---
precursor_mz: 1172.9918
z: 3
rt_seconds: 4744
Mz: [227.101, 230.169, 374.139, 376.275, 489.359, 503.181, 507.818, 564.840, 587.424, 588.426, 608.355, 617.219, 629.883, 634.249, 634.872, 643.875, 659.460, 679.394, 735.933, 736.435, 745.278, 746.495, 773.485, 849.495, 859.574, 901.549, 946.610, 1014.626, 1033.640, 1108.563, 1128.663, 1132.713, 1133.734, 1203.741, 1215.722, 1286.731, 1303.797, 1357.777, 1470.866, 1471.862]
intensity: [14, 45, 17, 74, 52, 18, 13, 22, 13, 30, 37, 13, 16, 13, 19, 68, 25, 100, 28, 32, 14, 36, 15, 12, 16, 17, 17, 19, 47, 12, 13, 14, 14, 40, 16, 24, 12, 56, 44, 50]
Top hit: (+229.16)-K(+229.16)GEQINSAALPEM(+15.99)ENQVAVSSLSAVIK(+229.16), probability 99%
Chemical formula: C144[13C]12H265N36[15N]3O49S | Calculated mass: 3515.9478 Da | Precursor mass error: +1.6 ppm | Protein match: DNA mismatch repair protein Msh2 (Msh2, P43247) | Species: Mus musculus | Precursor neutral mass: 3515.954 Da | Order not fixed by the main ion series: G2-E3, P11-V17
Explained peaks: 376.275 = y1, 489.359 = y2, 588.426 = y3, 659.460 = y4, 746.495 = y5, 859.574 = y6, 946.610 = y7, 1033.640 = y8, 1132.713 = y9, 1203.741 = y10, 587.424 = b1, 773.485 = b3, 901.549 = b4, 1014.626 = b5, 507.818 = b5²⁺, 1128.663 = b6, 564.840 = b6²⁺, 1215.722 = b7, 608.355 = b7²⁺, 1286.731 = b8, 643.875 = b8²⁺, 1357.777 = b9, 679.394 = b9²⁺, 1470.866 = b10, 735.933 = b10²⁺, 634.872 = b8-H2O²⁺, 227.101 = int(PE), 374.139 = int(PEM(+15.99)), 503.181 = int(PEM(+15.99)E), 617.219 = int(PEM(+15.99)EN), 745.278 = int(PEM(+15.99)ENQ), 230.169 = tag ion, 736.435 = b10²⁺ 13C, 1471.862 = b10 13C

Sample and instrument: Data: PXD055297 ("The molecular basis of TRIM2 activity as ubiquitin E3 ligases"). Species in the dataset: Homo sapiens and Mus musculus. Sample conditions: method: TMT isobaric labelling, high pH reversed-phase fractionation, nanoLC-MS/MS DDA; fraction: fraction 3. Protease: trypsin. Fragmentation by HCD.